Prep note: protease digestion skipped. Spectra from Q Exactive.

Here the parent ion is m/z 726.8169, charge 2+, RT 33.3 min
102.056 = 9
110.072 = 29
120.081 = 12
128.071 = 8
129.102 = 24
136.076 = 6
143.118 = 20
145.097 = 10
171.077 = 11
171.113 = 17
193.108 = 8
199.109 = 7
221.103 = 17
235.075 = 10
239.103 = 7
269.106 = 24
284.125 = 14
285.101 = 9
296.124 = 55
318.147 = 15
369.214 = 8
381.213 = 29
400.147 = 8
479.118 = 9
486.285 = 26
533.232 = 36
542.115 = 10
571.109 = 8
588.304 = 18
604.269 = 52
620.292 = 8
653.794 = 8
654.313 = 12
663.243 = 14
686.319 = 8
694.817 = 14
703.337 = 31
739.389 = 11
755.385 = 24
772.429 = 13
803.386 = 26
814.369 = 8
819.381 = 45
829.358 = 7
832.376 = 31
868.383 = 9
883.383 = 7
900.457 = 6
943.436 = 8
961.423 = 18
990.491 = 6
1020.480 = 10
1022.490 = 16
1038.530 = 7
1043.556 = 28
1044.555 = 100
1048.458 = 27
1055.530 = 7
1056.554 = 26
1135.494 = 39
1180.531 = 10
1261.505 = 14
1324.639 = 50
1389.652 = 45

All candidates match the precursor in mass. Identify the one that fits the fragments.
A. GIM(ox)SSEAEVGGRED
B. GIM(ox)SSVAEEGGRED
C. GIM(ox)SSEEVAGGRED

Option C, GIM(ox)SSEEVAGGRED.

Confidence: firm, 99%
Peak assignments: E immonium 102.056; a2 143.118; b2 171.113; b3 318.147; y5 533.232; y6 604.269; p-64^2+ 694.817; y7 703.337; y8-18 814.369; y8 832.376; y9 961.423; y10 1048.458; y11 1135.494